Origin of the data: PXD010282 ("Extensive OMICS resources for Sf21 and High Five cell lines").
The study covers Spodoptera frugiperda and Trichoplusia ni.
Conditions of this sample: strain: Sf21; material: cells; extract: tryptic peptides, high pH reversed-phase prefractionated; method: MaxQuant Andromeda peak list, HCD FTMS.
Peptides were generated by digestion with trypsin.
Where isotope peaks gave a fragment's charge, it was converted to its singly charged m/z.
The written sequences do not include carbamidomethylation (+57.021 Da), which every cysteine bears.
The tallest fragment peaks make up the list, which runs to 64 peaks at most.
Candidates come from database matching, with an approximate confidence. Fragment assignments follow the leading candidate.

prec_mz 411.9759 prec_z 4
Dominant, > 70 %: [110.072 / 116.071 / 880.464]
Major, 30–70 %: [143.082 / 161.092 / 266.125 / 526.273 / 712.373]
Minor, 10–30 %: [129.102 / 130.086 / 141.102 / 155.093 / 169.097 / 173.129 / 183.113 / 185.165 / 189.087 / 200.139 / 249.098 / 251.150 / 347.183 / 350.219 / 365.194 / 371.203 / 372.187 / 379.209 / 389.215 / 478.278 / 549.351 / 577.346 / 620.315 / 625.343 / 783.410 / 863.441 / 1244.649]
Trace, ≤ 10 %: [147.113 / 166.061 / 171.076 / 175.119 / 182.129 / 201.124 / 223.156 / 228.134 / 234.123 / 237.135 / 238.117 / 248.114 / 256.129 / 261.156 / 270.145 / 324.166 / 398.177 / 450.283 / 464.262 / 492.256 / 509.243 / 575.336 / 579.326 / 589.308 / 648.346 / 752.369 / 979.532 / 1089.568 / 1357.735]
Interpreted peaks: Imm-H 110.072, y1-H2O+ 129.102, y1-NH3+ 130.086, int. PA-CO 141.102, y1+ 147.113, a2+ 161.092, int. PA 169.097, b2-H2O+ 171.076, int. TV-CO 173.129, int. TV-H2O 183.113, b2+ 189.087, int. QV-CO 200.139, int. TV 201.124, int. LH-CO 223.156, int. QV 228.134, int. VH 237.135, int. PAS-H2O 238.117, int. LH 251.150, int. PAS 256.129, y2+ 261.156, int. HQ 266.125, b3-H2O+ 270.145, int. SVH 324.166, int. VLH 350.219, int. HQV 365.194, y3-H2O+ 371.203, y3-NH3+ 372.187, int. LHQ 379.209, y3+ 389.215, int. VLHQ 478.278, int. PASVH 492.256, y4-NH3+ 509.243, y4+ 526.273, int. PASVHQ 620.315, y5+ 625.343, b6-H2O+ 648.346, y6+ 712.373, y7+ 783.410, y8-NH3+ 863.441, y8+ 880.464, y9+ 979.532, y11+ 1244.649, y12+ 1357.735
Leading candidate: STVLHQVPASVHQNK (99%)
Calculated mass: 1643.8744 Da; From protein: Angio-associated migratory cell protein (LOC118273124, A0A2H1WXL3); Protein positions: 229-243; Taxon: Spodoptera frugiperda; Neutral mass: 1643.874 Da; Order not fixed by the main ion series: S1-T2, H5-Q6